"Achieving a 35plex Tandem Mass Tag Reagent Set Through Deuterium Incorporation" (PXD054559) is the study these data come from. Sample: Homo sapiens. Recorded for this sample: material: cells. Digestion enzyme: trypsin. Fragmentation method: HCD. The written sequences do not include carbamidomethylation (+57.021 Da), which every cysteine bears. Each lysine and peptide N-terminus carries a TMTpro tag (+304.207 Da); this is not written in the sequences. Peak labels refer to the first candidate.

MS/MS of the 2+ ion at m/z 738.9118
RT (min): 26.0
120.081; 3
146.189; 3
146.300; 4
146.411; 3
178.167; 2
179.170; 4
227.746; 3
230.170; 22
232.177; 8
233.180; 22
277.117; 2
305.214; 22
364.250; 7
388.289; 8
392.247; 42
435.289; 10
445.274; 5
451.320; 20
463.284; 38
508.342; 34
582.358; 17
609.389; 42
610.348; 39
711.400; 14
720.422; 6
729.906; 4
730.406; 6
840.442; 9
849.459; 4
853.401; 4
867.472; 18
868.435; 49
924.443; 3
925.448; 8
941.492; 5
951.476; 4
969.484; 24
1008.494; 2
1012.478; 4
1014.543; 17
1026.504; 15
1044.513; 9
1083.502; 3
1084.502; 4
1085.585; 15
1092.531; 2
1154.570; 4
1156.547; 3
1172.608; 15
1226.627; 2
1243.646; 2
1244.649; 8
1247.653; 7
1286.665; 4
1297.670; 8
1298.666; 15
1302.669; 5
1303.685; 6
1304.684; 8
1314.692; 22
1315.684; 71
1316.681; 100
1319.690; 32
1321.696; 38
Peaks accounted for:
mz,ion
451.320,y1+
508.342,y2+
609.389,y3+
867.472,y5+
1014.543,y6+
1085.585,y7+
392.247,b1+
463.284,b2+
610.348,b3+
868.435,b5+
969.484,b6+
1026.504,b7+
720.422,y4-H2O+
849.459,y5-H2O+
445.274,b2-H2O+
951.476,b6-H2O+
1008.494,b7-H2O+
364.250,a1+
435.289,a2+
582.358,a3+
840.442,a5+
941.492,a6+
729.906,prec-H2O++
730.406,prec-NH3++
277.117,int FE
120.081,imm F
305.214,whole tag
Candidate sequences:
* SAFEETGK (prob. 99%)
Mods: only the fixed ones
Calculated mass: 1475.8117 Da
Precursor error: -1.8 ppm
Cleavages seen: 6 of 7
Protein: Protein canopy homolog 3 (CNPY3, Q9BT09)
Taxon: Homo sapiens
Precursor neutral mass: 1475.809 Da